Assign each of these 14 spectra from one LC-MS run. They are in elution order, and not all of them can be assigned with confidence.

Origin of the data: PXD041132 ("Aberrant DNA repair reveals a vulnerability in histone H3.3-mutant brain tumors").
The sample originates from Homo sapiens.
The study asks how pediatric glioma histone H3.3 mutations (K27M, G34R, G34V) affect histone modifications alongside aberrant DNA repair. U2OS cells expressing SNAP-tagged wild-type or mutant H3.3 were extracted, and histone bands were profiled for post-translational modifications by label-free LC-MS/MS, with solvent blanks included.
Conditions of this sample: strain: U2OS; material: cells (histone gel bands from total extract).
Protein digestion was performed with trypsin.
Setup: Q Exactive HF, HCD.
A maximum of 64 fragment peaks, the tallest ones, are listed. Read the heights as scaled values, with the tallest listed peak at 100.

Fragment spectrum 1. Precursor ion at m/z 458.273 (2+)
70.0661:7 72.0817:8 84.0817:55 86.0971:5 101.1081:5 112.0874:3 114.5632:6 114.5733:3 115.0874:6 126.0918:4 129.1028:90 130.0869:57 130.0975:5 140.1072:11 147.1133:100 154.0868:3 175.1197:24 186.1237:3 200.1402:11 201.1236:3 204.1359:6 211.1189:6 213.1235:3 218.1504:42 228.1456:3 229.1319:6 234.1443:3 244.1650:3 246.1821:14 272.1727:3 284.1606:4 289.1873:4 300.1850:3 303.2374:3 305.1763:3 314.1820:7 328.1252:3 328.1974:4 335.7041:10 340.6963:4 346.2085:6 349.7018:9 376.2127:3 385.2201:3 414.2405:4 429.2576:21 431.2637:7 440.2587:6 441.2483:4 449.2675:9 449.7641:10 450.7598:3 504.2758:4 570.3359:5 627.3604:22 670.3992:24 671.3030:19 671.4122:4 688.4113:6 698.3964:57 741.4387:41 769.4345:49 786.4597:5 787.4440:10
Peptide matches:
  ARK(+56.03)SAGAAK (high)
Formula: C38H70N14O12 | Theoretical neutral mass: 914.5298 Da | Explained intensity: 74% | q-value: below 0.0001
Labelled peaks:
  84.0817 K-NH3 immonium
  101.1081 K immonium
  112.0874 R-NH3 immonium
  129.1028 y1-H2O
  130.0869 y1-NH3
  147.1133 y1
  200.1402 y2-H2O
  201.1236 y2-NH3
  211.1189 b2-NH3
  218.1504 y2
  228.1456 b2
  289.1873 y3
  305.1763 b6-H2O++
  314.1820 b6++
  328.1974 y4-H2O
  340.6963 b7-H2O++
  346.2085 y4
  349.7018 b7++
  376.2127 b8-H2O++
  385.2201 b8++
  414.2405 y8-NH3++
  449.2675 prec-H2O++
  449.7641 prec-NH3++
  504.2758 y6
  570.3359 b5
  627.3604 b6
  670.3992 a7
  698.3964 b7
  741.4387 a8
  769.4345 b8

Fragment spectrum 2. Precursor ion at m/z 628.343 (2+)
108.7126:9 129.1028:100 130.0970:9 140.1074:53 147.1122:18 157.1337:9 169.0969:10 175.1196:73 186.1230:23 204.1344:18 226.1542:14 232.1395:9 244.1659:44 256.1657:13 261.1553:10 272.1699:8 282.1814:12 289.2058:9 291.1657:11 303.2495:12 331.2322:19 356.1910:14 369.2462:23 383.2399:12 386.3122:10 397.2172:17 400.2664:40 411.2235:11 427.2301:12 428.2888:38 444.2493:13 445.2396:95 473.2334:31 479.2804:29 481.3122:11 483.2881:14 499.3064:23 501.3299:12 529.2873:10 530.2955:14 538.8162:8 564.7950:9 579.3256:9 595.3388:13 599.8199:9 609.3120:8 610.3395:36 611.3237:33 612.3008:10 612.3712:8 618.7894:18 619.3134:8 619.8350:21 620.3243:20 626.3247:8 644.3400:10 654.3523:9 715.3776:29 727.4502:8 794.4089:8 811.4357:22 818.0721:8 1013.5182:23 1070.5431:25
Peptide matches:
  GKGNK(+56.03)AAQPGSGK (high)
Formula: C52H90N18O18 | Theoretical neutral mass: 1254.6680 Da | Explained intensity: 37% | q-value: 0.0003
Labelled peaks:
  129.1028 y1-H2O
  147.1122 y1
  169.0969 b2-NH3
  186.1230 b2
  204.1344 y2
  291.1657 y3
  356.1910 internal GNK(+56.03)
  397.2172 b8-H2O++
  427.2301 y5-H2O
  445.2396 y5
  599.8199 y12++
  619.8350 prec-NH3++
  626.3247 y7-H2O
  644.3400 y7
  715.3776 y8
  794.4089 b8-NH3
  811.4357 b8
  1013.5182 y10
  1070.5431 y11

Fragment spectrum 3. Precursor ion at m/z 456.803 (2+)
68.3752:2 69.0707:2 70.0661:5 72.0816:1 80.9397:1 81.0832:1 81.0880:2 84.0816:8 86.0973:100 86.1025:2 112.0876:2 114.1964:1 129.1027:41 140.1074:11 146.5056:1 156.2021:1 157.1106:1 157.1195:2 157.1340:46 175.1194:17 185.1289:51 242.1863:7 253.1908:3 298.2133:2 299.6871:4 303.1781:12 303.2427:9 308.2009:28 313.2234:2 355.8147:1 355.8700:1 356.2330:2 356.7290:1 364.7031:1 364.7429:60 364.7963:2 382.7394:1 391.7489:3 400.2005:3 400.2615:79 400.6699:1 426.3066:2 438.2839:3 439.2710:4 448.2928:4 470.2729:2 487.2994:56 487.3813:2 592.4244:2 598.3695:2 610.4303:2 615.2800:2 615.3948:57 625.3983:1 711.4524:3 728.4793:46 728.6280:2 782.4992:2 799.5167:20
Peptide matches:
  IALKK(+56.03)QR (high)
Formula: C41H77N13O10 | Theoretical neutral mass: 911.5916 Da | Explained intensity: 84% | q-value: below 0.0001
Labelled peaks:
  84.0816 K-NH3 immonium
  86.0973 L/I immonium
  112.0876 R-NH3 immonium
  157.1106 y1-H2O
  157.1340 a2
  175.1194 y1
  185.1289 b2
  242.1863 internal LK
  298.2133 b3
  299.6871 y4-NH3++
  303.1781 y2
  308.2009 y4++
  313.2234 internal KK(+56.03)
  356.2330 y5-NH3++
  364.7429 y5++
  391.7489 y6-NH3++
  400.2615 y6++
  426.3066 b4
  448.2928 prec-NH3++
  470.2729 y3-NH3
  487.2994 y3
  592.4244 b5-H2O
  598.3695 y4-NH3
  610.4303 b5
  615.3948 y4
  711.4524 y5-NH3
  728.4793 y5
  799.5167 y6

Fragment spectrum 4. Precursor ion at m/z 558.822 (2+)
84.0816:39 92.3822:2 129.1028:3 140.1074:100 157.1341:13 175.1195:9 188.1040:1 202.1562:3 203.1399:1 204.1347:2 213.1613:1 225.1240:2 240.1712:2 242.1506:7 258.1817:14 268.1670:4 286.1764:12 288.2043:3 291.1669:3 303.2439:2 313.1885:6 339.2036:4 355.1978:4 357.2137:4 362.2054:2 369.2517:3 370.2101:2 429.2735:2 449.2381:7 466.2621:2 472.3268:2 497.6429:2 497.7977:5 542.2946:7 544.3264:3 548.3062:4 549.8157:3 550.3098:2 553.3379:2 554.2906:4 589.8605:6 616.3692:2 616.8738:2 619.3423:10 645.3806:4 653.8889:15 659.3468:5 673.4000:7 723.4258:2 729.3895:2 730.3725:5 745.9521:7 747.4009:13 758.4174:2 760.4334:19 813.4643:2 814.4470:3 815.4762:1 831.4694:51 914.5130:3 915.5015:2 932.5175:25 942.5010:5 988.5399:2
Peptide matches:
  K(+56.03)TASNSK(+56.03)LR (high)
Formula: C47H85N15O16 | Theoretical neutral mass: 1115.6299 Da | Explained intensity: 37% | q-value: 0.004
Labelled peaks:
  157.1341 a1
  175.1195 y1
  258.1817 a2
  268.1670 b2-H2O
  286.1764 b2
  288.2043 y2
  339.2036 b3-H2O
  357.2137 b3
  472.3268 y3
  549.8157 prec-H2O++
  550.3098 prec-NH3++
  673.4000 y5
  760.4334 y6
  813.4643 y7-H2O
  814.4470 y7-NH3
  831.4694 y7
  914.5130 y8-H2O
  932.5175 y8

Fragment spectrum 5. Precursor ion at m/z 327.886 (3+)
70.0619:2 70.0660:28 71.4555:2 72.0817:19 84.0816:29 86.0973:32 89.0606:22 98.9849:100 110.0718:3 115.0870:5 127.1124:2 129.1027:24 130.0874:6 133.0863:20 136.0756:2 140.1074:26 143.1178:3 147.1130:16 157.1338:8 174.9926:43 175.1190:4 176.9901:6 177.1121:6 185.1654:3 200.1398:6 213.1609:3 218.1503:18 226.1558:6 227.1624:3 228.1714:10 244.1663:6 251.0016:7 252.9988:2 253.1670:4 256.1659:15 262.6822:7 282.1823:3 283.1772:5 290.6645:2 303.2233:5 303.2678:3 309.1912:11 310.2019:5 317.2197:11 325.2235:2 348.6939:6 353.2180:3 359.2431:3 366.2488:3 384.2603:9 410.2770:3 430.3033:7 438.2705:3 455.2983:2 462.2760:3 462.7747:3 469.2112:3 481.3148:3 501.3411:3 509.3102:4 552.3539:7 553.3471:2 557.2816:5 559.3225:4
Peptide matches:
  AK(+56.03)KPALVAK (moderate)
  AKK(+56.03)PALVAK (very low)
The fragments leave the site open.
Labelled peaks, taking the likeliest candidate:
  70.0660 P immonium
  72.0817 V immonium
  84.0816 K-NH3 immonium
  86.0973 L/I immonium
  129.1027 y1-H2O
  130.0874 y1-NH3
  147.1130 y1
  200.1398 y2-H2O
  218.1503 y2
  228.1714 a2
  256.1659 b2
  282.1823 internal PAL
  317.2197 y3
  366.2488 b3-H2O
  384.2603 b3
  410.2770 internal K(+56.03)KP
  430.3033 y4
  481.3148 b4
  501.3411 y5
  552.3539 b5

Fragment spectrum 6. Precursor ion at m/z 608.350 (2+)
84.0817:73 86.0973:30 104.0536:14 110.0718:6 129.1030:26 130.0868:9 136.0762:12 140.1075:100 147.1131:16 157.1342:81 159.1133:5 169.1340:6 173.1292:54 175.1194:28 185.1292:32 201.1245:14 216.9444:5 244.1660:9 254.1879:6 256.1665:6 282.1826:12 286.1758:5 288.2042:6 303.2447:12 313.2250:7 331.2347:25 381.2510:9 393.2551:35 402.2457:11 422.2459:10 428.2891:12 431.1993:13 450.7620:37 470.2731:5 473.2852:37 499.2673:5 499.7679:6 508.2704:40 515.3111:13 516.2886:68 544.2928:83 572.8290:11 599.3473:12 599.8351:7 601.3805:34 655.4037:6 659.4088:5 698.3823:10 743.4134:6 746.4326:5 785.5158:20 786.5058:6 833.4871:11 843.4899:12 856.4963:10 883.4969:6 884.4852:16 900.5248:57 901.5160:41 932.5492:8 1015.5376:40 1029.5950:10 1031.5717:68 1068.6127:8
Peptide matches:
  AIMDK(+56.03)KANIR (high)
Formula: C52H94N16O15S | Theoretical neutral mass: 1214.6805 Da | Explained intensity: 46% | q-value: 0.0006
Labelled peaks:
  84.0817 K-NH3 immonium
  86.0973 L/I immonium
  104.0536 M immonium
  157.1342 a2
  175.1194 y1
  185.1292 b2
  288.2042 y2
  313.2250 internal K(+56.03)K
  393.2551 y6++
  402.2457 y3
  431.1993 b4
  473.2852 y4
  516.2886 y8++
  572.8290 y9++
  599.3473 prec-H2O++
  599.8351 prec-NH3++
  601.3805 y5
  743.4134 b6
  883.4969 y7-NH3
  900.5248 y7
  1031.5717 y8

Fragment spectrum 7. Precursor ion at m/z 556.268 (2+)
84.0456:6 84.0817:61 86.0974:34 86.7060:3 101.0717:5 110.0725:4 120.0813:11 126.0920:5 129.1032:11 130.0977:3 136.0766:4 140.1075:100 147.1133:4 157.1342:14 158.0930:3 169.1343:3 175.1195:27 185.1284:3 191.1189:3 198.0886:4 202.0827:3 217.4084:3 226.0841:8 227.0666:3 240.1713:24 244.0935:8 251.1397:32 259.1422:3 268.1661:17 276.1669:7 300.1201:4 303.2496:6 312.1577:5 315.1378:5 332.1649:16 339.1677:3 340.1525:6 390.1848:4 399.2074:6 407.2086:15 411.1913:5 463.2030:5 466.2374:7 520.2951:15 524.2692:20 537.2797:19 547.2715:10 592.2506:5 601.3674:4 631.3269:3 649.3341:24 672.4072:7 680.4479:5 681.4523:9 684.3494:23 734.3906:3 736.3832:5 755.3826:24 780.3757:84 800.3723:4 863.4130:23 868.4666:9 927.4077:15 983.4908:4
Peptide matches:
  K(+56.03)M(+15.99)MEIMTR (moderate)
  (+56.03)-KM(+15.99)MEIMTR (very low)
The fragments leave the site open.
Labelled peaks, taking the likeliest candidate:
  84.0456 E-H2O immonium
  86.0974 L/I immonium
  157.1342 a1
  158.0930 y1-NH3
  175.1195 y1
  259.1422 y2-NH3
  268.1661 b2-CH4SO
  276.1669 y2
  315.1378 b2-NH3
  332.1649 b2
  390.1848 y3-NH3
  399.2074 b3-CH4SO
  407.2086 y3
  463.2030 b3
  520.2951 y4
  524.2692 prec-CH4SO++
  547.2715 prec-H2O++
  592.2506 b4
  631.3269 y5-H2O
  649.3341 y5
  780.3757 y6
  863.4130 y7-CH4SO
  927.4077 y7

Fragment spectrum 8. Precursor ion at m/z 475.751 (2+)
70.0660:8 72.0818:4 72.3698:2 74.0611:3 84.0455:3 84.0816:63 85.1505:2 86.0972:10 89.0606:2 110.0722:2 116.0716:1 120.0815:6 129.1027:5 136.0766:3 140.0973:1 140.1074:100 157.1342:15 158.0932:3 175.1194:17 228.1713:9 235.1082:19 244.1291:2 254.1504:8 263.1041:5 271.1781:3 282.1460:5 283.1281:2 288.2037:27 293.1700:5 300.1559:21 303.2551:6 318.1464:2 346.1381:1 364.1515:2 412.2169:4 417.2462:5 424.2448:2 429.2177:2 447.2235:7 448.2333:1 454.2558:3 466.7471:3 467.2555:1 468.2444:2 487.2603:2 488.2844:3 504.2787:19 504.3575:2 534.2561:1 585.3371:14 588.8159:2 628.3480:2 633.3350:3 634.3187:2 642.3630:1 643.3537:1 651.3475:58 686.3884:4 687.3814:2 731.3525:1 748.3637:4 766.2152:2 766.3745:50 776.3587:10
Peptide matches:
  (+56.03)-KDFSELR (low)
  K(+56.03)DFSELR (low)
The fragments leave the site open.
Labelled peaks, taking the likeliest candidate:
  84.0455 E-H2O immonium
  84.0816 K-NH3 immonium
  86.0972 L/I immonium
  120.0815 F immonium
  157.1342 a1
  158.0932 y1-NH3
  175.1194 y1
  235.1082 internal FS
  244.1291 y4-NH3++
  263.1041 internal DF
  271.1781 y2-NH3
  282.1460 b2-H2O
  283.1281 b2-NH3
  288.2037 y2
  300.1559 b2
  346.1381 internal FSE-H2O
  364.1515 internal FSE
  417.2462 y3
  429.2177 b3-H2O
  447.2235 b3
  466.7471 prec-H2O++
  504.2787 y4
  534.2561 b4
  633.3350 y5-H2O
  634.3187 y5-NH3
  651.3475 y5
  748.3637 y6-H2O
  766.3745 y6

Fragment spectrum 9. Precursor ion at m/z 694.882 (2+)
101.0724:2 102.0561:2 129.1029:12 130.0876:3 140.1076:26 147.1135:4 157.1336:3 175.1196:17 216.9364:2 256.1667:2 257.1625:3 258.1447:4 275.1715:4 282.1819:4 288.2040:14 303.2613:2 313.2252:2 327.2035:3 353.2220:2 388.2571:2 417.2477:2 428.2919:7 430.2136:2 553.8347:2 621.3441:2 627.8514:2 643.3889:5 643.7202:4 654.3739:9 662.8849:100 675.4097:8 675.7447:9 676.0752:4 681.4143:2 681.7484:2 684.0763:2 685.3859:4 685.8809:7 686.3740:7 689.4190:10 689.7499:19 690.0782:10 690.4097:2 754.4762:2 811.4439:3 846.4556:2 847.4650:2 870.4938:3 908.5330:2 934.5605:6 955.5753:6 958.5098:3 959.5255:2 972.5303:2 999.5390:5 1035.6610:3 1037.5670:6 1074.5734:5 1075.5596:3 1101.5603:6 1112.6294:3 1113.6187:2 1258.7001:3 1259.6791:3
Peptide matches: unidentified

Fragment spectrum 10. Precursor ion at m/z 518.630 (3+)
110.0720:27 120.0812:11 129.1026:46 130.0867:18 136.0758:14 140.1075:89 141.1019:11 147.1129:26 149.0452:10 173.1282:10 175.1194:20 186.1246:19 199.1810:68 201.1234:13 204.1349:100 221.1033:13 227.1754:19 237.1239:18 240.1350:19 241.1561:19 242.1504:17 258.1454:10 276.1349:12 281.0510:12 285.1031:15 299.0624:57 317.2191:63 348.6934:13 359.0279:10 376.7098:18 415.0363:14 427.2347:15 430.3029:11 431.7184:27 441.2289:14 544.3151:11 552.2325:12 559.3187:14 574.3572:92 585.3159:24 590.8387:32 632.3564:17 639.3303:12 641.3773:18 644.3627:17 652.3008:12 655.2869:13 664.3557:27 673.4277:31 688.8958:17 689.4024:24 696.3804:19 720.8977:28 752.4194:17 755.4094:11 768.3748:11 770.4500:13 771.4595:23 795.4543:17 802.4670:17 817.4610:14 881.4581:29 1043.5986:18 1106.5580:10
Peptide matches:
  LLM(+15.99)HGK(+56.03)EVGSIIGK (high)
Formula: C69H120N18O20S | Theoretical neutral mass: 1552.8647 Da | Explained intensity: 59% | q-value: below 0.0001
Labelled peaks:
  110.0720 H immonium
  129.1026 y1-H2O
  130.0867 y1-NH3
  147.1129 y1
  173.1282 internal SI-CO
  186.1246 y2-H2O
  199.1810 a2
  201.1234 internal SI
  204.1349 y2
  227.1754 b2
  240.1350 internal GSI-H2O
  242.1504 internal GK(+56.03)
  258.1454 internal GSI
  285.1031 internal M(+15.99)H
  317.2191 y3
  376.7098 b6++
  430.3029 y4
  441.2289 b7++
  574.3572 y6
  590.8387 y11++
  632.3564 y12-CH4SO++
  664.3557 y12++
  673.4277 y7
  688.8958 y13-CH4SO++
  689.4024 y13-CH4SO++ M+1
  720.8977 y13++
  752.4194 b6
  802.4670 y8
  817.4610 b7-CH4SO
  881.4581 b7
  1106.5580 b10-H2O

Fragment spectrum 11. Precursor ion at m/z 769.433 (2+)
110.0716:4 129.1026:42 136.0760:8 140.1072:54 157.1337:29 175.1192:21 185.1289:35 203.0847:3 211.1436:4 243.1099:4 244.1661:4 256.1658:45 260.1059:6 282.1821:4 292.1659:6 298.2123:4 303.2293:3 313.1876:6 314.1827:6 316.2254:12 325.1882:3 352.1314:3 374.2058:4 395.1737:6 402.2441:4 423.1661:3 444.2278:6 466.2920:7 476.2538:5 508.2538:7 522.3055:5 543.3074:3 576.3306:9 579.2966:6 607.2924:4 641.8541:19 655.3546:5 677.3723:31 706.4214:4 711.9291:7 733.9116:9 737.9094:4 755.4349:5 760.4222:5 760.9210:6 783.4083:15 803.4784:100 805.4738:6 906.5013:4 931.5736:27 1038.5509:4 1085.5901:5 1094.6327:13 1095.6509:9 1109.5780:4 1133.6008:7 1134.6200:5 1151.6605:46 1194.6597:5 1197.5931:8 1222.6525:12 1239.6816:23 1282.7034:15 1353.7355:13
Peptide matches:
  ALAMGYKPK(+56.03)AYLR (high)
Formula: C72H116N18O17S | Theoretical neutral mass: 1536.8487 Da | Explained intensity: 62% | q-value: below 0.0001
Labelled peaks:
  136.0760 Y immonium
  157.1337 a2
  175.1192 y1
  185.1289 b2
  203.0847 internal AM
  256.1658 b3
  260.1059 internal AMG
  282.1821 internal PK(+56.03)
  292.1659 internal YK
  352.1314 internal MGY
  402.2441 y6++
  444.2278 b5
  466.2920 y7++
  522.3055 y4
  576.3306 y9++
  579.2966 a6
  607.2924 b6
  641.8541 y10++
  677.3723 y11++
  706.4214 y5
  733.9116 y12++
  760.4222 prec-H2O++
  760.9210 prec-NH3++
  803.4784 y6
  931.5736 y7
  1094.6327 y8
  1151.6605 y9
  1282.7034 y10
  1353.7355 y11

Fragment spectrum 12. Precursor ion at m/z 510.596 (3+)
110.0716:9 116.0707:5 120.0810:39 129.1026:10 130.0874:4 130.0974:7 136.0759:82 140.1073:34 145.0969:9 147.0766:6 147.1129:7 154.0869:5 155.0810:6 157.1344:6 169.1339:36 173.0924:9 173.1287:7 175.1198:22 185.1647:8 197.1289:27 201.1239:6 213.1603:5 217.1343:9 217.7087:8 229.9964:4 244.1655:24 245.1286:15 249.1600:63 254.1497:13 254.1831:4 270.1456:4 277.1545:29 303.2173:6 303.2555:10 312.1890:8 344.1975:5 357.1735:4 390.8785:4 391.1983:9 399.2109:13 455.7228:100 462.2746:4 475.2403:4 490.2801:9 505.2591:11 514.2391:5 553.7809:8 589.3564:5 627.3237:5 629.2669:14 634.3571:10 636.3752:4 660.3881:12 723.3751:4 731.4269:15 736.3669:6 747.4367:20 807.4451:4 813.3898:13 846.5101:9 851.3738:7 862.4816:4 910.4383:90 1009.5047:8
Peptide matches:
  YLFPVPK(+56.03)DDSHR (high)
Formula: C71H104N18O20 | Theoretical neutral mass: 1528.7674 Da | Explained intensity: 63% | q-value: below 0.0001
Labelled peaks:
  110.0716 H immonium
  120.0810 F immonium
  136.0759 Y immonium
  169.1339 internal PV-CO
  175.1198 y1
  197.1289 internal PV
  217.1343 internal FP-CO
  245.1286 internal FP
  249.1600 a2
  277.1545 b2
  344.1975 internal FPV
  399.2109 y3
  455.7228 y7++
  505.2591 y8++
  514.2391 y4
  553.7809 y9++
  627.3237 y10++
  629.2669 y5
  813.3898 y6
  910.4383 y7
  1009.5047 y8

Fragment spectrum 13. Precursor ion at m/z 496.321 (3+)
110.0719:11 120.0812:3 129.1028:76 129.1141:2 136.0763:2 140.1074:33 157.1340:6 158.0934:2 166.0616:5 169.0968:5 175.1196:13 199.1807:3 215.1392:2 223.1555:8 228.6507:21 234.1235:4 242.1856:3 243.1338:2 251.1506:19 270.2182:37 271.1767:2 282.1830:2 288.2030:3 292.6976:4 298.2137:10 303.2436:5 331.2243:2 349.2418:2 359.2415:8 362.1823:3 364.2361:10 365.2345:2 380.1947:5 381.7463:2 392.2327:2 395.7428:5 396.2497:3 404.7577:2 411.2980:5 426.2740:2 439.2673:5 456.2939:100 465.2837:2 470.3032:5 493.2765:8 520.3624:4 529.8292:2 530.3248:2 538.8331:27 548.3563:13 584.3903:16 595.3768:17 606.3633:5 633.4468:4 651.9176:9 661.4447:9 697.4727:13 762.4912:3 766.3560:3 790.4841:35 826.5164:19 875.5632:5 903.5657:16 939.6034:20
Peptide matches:
  K(+56.03)LIHLEIKPAIR (moderate)
  (+56.03)-KLIHLEIKPAIR (very low)
The fragments leave the site open.
Labelled peaks, taking the likeliest candidate:
  110.0719 H immonium
  129.1141 R immonium
  157.1340 a1
  158.0934 y1-NH3
  169.0968 internal PA
  175.1196 y1
  215.1392 internal LE-CO
  223.1555 internal IH-CO
  228.6507 y4++
  242.1856 internal IK
  243.1338 internal LE
  251.1506 internal IH
  270.2182 a2
  271.1767 y2-NH3
  282.1830 internal PAI
  288.2030 y2
  292.6976 y5++
  298.2137 b2
  331.2243 b5++
  349.2418 y6++
  359.2415 y3
  362.1823 internal HLE-H2O
  364.2361 internal LIH
  380.1947 internal HLE
  395.7428 b6++
  404.7577 y7-H2O++
  411.2980 b3
  439.2673 y4-NH3
  456.2939 y4
  470.3032 y8++
  493.2765 internal IHLE
  520.3624 a4
  529.8292 y9-H2O++
  530.3248 y9-NH3++
  538.8331 y9++
  548.3563 b4
  584.3903 y5
  595.3768 y10++
  633.4468 a5
  651.9176 y11++
  661.4447 b5
  697.4727 y6
  762.4912 a6
  790.4841 b6
  826.5164 y7
  903.5657 b7
  939.6034 y8

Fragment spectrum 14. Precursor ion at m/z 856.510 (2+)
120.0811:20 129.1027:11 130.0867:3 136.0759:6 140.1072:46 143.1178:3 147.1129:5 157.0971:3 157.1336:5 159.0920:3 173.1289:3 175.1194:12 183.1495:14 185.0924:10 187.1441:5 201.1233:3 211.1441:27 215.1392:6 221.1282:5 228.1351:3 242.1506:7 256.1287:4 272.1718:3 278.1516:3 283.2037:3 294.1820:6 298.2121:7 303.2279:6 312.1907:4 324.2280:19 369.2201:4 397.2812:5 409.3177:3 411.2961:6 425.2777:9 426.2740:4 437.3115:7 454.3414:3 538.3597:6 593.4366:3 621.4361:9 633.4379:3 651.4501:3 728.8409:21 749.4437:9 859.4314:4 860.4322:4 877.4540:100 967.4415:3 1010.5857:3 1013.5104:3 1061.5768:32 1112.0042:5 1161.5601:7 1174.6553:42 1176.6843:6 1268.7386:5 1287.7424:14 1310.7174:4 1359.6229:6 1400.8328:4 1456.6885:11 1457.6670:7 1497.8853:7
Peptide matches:
  LTPLILK(+56.03)PFGNSISR (high)
Formula: C80H134N20O21 | Theoretical neutral mass: 1711.0032 Da | Explained intensity: 63% | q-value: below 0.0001
Labelled peaks:
  120.0811 F immonium
  173.1289 internal SI-CO
  175.1194 y1
  183.1495 internal PL-CO
  187.1441 a2
  201.1233 internal SI
  211.1441 internal PL
  215.1392 b2
  294.1820 b3-H2O
  298.2121 internal LK(+56.03)
  312.1907 b3
  324.2280 internal PLI
  397.2812 a4
  411.2961 internal ILK(+56.03)
  425.2777 b4
  437.3115 internal PLIL
  538.3597 b5
  621.4361 internal PLILK(+56.03)
  633.4379 b6-H2O
  651.4501 b6
  749.4437 y13++
  860.4322 y8-NH3
  877.4540 y8
  1061.5768 y9
  1174.6553 y10
  1287.7424 y11
  1400.8328 y12
  1497.8853 y13